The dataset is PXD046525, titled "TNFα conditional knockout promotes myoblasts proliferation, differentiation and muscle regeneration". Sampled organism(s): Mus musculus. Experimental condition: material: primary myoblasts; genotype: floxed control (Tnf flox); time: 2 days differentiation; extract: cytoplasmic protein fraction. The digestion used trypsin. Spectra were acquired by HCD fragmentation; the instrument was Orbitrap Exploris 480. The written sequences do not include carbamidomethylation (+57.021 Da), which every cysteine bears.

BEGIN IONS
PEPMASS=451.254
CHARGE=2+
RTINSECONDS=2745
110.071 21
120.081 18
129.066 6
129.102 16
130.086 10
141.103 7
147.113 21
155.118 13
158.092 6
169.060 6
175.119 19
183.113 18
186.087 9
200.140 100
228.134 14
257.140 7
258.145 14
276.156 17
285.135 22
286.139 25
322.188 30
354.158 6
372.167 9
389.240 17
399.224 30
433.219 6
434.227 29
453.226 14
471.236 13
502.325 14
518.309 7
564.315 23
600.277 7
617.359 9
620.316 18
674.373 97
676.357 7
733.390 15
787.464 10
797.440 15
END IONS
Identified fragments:
129.102: y1-H2O
130.086: y1-NH3
147.113: y1
200.140: a2
228.134: b2
258.145: y2-H2O
276.156: y2
286.139: internal-LGD
389.240: y3
399.224: internal-LGDL
502.325: y4
674.373: y6
787.464: y7
Sequence: NLGDLLEK (firm)
PTMs: none | Chemical formula: C39H68N10O14 | Bond coverage: 6 of 7 | Protein: Protein O-glucosyltransferase 3 (Poglut3, G5E897) | Protein positions: 415-422 | Precursor neutral mass: 900.493 Da | Order not fixed by the main ion series: G3-D4
Likely interfering peptide: HFSVEGQLEFR [z=3] - y1 175.119, b2 285.135, y2 322.188, b3 372.167, b4 471.236, y4 564.315, b5 600.277